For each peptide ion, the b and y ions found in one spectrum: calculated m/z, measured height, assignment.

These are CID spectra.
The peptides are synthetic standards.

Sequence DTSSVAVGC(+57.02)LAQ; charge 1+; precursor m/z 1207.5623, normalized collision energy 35
m=391.146;h=2(b4) m=490.214;h=10(b5) m=491.228;h=43(y4) m=548.250;h=230(y5) m=561.251;h=31(b6) m=647.318;h=274(y6) m=660.320;h=161(b7) m=717.341;h=53(b8) m=718.355;h=437(y7) m=817.424;h=61(y8)
m=877.372;h=150(b9) m=904.456;h=64(y9) m=990.456;h=417(b10) m=991.488;h=121(y10) m=1061.493;h=1000(b11) m=1092.535;h=49(y11)

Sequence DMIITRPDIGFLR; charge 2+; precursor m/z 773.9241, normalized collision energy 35
m=247.075;h=29(b2) m=288.203;h=4(y2) m=360.159;h=36(b3) m=409.232;h=3(y7++) m=414.226;h=1(b7++) m=435.271;h=5(y3) m=473.243;h=10(b4) m=487.283;h=12(y8++) m=492.293;h=23(y4) m=528.281;h=3(b9++)
m=537.806;h=18(y9++) m=574.291;h=12(b5) m=594.348;h=17(y10++) m=605.377;h=974(y5) m=630.326;h=6(b11++) m=650.890;h=25(y11++) m=686.868;h=11(b12++) m=716.411;h=1000(y12++) m=720.404;h=21(y6) m=730.392;h=92(b6)
m=817.457;h=204(y7) m=827.444;h=128(b7) m=942.471;h=898(b8) m=973.558;h=6(y8) m=1055.555;h=26(b9) m=1074.605;h=12(y9) m=1112.577;h=21(b10) m=1187.690;h=7(y10) m=1259.645;h=43(b11) m=1300.774;h=1(y11)
m=1372.729;h=79(b12)

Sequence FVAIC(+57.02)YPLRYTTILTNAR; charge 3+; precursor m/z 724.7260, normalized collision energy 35
m=231.127;h=2(y4++) m=246.156;h=27(y2) m=247.144;h=86(b2) m=318.181;h=69(b3) m=344.211;h=9(y6++) m=360.199;h=101(y3) m=394.735;h=5(y7++) m=431.265;h=44(b4) m=445.259;h=10(y8++) m=461.247;h=198(y4)
m=526.790;h=9(y9++) m=560.802;h=23(b9++) m=574.331;h=174(y5) m=591.296;h=53(b5) m=604.841;h=26(y10++) m=642.334;h=56(b10++) m=661.383;h=42(y11++) m=687.415;h=140(y6) m=692.858;h=124(b11++) m=709.909;h=168(y12++)
m=743.382;h=75(b12++) m=754.359;h=32(b6) m=788.462;h=103(y7) m=791.441;h=273(y13++) m=799.924;h=121(b13++) m=851.412;h=15(b7) m=856.466;h=126(b14++) m=871.456;h=372(y14++) m=889.510;h=39(y8) m=906.990;h=80(b15++)
m=927.998;h=174(y15++) m=964.011;h=1000(b16++) m=964.496;h=351(b8) m=999.529;h=24(b17++) m=1013.051;h=3(y17++) m=1052.573;h=12(y9) m=1120.597;h=3(b9) m=1208.675;h=3(y10) m=1283.661;h=11(b10) m=1321.759;h=3(y11)
m=1384.708;h=16(b11) m=1485.756;h=9(b12) m=1598.840;h=1(b13)

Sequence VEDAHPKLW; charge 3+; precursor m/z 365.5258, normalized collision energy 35
m=205.097;h=41(y1) m=223.642;h=1(y3++) m=229.118;h=203(b2) m=272.168;h=139(y4++) m=276.624;h=145(b5++) m=318.181;h=17(y2) m=325.151;h=8(b6++) m=340.698;h=76(y5++) m=344.145;h=111(b3) m=376.216;h=177(y6++)
m=389.198;h=4(b7++) m=415.182;h=5(b4) m=433.730;h=808(y7++) m=445.740;h=32(b8++) m=446.276;h=32(y3) m=498.251;h=1000(y8++) m=543.329;h=237(y4) m=552.241;h=27(b5) m=649.294;h=1(b6) m=680.388;h=7(y5)
m=751.425;h=2(y6) m=777.389;h=2(b7)